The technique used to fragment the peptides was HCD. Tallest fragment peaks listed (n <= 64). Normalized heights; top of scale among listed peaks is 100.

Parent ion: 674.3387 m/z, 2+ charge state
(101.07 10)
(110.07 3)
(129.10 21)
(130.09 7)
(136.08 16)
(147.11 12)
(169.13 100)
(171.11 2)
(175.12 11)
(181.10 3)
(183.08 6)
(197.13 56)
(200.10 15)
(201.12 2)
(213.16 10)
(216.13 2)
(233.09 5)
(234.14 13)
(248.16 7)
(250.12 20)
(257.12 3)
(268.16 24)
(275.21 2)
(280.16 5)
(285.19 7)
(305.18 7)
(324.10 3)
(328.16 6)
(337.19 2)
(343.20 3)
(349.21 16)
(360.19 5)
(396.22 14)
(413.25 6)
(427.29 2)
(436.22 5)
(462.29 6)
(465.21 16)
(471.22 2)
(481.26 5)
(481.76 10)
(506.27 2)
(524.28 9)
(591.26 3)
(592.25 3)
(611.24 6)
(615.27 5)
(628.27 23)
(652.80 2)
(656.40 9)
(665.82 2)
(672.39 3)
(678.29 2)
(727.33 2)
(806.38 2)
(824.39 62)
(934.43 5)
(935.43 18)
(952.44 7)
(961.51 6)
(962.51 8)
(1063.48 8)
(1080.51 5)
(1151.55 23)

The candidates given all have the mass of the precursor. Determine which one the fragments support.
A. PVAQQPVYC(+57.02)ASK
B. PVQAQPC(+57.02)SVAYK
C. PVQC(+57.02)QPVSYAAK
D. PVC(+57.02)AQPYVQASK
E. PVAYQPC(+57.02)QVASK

A
Counting the matched b and y ions gives 12 for A, 8 for B, 3 for C, 5 for D and 7 for E.

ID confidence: 0.99
What each peak is:
101.07	Q immonium
129.10	y1-H2O
130.09	y1-NH3
136.08	Y immonium
147.11	y1
169.13	a2
171.11	internal VA
197.13	b2
200.10	internal AQ
216.13	y2-H2O
234.14	y2
257.12	internal QQ
268.16	b3
305.18	y3
324.10	internal YC(+57.02)
328.16	internal AQQ
360.19	internal PVY
396.22	b4
465.21	y4
506.27	b5-H2O
524.28	b5
591.26	internal PVYC(+57.02)A
611.24	y5-NH3
628.27	y5
665.82	precursor-NH3 2+
678.29	internal PVYC(+57.02)AS
806.38	y7-H2O
824.39	y7
934.43	y8-H2O
935.43	y8-NH3
1063.48	y9-NH3
1080.51	y9
1151.55	y10